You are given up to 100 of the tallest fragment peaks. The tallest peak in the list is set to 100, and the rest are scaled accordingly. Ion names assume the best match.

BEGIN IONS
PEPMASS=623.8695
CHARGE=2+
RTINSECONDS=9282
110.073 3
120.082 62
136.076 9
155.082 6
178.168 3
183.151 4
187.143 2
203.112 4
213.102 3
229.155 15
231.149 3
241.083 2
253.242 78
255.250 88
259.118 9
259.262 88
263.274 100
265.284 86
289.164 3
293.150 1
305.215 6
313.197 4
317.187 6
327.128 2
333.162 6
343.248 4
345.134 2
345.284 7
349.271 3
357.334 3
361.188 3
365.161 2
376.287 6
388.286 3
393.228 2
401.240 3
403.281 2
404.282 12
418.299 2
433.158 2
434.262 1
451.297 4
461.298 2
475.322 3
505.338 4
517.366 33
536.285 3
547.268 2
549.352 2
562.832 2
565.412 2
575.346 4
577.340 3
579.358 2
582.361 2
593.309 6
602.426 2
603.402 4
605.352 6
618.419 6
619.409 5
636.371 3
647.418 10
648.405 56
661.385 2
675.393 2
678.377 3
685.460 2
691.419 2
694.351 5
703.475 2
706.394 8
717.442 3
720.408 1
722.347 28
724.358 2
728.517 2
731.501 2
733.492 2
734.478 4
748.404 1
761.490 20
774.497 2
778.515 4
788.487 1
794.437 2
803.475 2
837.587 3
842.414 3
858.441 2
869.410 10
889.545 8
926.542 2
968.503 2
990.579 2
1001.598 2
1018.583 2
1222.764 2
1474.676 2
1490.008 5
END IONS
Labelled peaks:
229.16,y(2)
305.22,cleaved tag
376.29,a(1)
404.28,b(1)
517.37,b(2)
648.41,b(3)
733.49,a(4)
761.49,b(4)
889.55,b(5)
1018.58,b(6)
ID: (+304.21)-VLMLQEPL [0.98]
Molecular formula: C51[13C]7H100N10[15N]2O15S
Calculated monoisotopic mass: 1245.7327 Da
Precursor mass error: -6.6 ppm
Share of listed intensity explained: 17%
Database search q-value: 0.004
From protein: Dolichyl-diphosphooligosaccharide--protein glycosyltransferase subunit 1 (Rpn1, G3HID0)
Taxon: Cricetulus griseus
Specificity: one end was not made by the enzyme
Order taken from the database: P7-L8

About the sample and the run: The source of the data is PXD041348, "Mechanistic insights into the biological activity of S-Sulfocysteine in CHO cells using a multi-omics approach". Sample: Cricetulus griseus. Conditions of this sample: run type: fraction series; strain: CHO-K1 GS; material: cells; extract: tryptic peptides, high pH reversed-phase fraction; fraction: fraction 3. The protease used was trypsin. Measurements were performed with timsTOF Pro as the instrument.